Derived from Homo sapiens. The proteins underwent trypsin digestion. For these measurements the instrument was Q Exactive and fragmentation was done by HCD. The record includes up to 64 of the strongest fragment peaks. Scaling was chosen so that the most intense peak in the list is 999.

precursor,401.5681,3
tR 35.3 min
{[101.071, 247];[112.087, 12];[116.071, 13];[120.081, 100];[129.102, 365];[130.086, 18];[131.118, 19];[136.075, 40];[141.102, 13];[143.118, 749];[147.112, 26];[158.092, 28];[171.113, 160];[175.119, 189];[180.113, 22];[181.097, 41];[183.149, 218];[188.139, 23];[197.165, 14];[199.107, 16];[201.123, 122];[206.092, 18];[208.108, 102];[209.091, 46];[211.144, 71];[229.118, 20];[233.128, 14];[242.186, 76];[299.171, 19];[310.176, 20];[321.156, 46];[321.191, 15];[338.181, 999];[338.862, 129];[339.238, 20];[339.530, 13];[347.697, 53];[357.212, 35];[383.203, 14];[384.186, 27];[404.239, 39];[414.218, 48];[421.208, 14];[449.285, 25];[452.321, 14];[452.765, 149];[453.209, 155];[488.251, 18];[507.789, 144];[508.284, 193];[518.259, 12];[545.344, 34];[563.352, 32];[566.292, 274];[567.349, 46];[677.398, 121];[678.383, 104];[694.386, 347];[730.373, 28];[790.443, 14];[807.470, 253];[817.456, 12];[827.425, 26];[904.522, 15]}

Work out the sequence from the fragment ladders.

The precursor ion at m/z 401.5681 carries charge 3+, so its neutral mass is 1201.682 Da.

y series, reading in from the C-terminus, initial value water plus a proton (19.018):
y1 175.119: +156.101 = R
y2 338.181: +163.062 = Y
y3 453.209: +115.028 = D
y4 566.292: +113.083 = L/I
y5 694.386: +128.094 = K
y6 807.470: +113.084 = L/I
y7 904.522: +97.052 = P
Whole peptide (MH+) minus the last y ion: 298.17 = a gap (residues unknown)

b series, read from the N-terminus, starting from a proton (1.007):
b2 171.113: +170.106 = a mass that would fit A + V, or G + L/I
b3 299.171: +128.058 = Q

Together the steps give <170.106>QPLKLDYR, with each open stretch written as its mass. Any L could be I.

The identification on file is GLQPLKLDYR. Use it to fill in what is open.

170.106 = GL (calculated 170.106)
Its calculated mass is 1201.682 Da, and the precursor gives 1201.682.

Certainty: 99%
Explained peaks: 101.071 imm Q, 112.087 imm R-NH3, 136.075 imm Y, 143.118 a2, 158.092 y1-NH3, 171.113 b2, 175.119 y1, 183.149 int(PL-CO), 201.123 int(LD-CO), 211.144 int(PL), 229.118 int(LD), 242.186 int(LK), 299.171 b3, 321.156 y2-NH3, 338.181 y2, 339.238 int(PLK), 347.697 y5++, 357.212 int(KLD), 404.239 y6++, 452.321 int(PLKL), 452.765 y7++, 453.209 y3, 507.789 y8-H2O++, 508.284 y8-NH3++, 566.292 y4, 567.349 int(PLKLD), 694.386 y5, 790.443 y6-NH3, 807.470 y6, 904.522 y7